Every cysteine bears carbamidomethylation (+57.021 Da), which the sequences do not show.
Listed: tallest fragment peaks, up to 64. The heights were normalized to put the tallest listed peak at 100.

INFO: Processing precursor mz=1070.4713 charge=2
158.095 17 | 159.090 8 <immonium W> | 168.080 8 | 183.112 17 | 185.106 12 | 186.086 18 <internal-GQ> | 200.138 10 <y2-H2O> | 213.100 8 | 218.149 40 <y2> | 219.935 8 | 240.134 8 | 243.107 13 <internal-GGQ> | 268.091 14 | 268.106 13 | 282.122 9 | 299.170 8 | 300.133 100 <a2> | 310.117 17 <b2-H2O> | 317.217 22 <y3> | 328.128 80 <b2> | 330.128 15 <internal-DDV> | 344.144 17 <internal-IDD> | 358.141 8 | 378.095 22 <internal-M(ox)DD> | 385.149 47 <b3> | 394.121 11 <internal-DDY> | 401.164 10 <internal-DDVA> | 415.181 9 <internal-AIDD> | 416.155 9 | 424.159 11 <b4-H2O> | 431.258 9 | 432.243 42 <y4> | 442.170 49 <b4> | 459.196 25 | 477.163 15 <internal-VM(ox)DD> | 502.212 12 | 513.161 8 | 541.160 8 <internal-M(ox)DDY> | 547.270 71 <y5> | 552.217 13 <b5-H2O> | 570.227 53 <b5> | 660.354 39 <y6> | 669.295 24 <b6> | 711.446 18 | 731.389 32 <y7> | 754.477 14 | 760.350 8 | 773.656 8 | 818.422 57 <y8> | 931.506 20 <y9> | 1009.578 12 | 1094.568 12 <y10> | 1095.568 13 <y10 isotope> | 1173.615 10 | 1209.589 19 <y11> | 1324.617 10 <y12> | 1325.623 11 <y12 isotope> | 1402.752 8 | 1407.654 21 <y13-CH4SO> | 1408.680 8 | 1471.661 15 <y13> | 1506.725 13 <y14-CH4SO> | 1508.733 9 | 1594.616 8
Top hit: (+26)-DWGGQVM(ox)DDYLSAIDDVAK
Estimated probability: 90%
Cleavages seen: 16 of 18 | Taxon: Flavobacterium johnsoniae | Residues whose order the peaks leave open: D1-W2, A18-K19

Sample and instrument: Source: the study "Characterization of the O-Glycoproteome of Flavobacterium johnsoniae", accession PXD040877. The material is from Flavobacterium johnsoniae UW101. Recorded for this sample: strain: UW101; material: soluble fraction; extract: SDS-PAGE gel bands, trypsin digest. The sample was digested using trypsin. Tandem mass spectra were obtained on Orbitrap Fusion Lumos.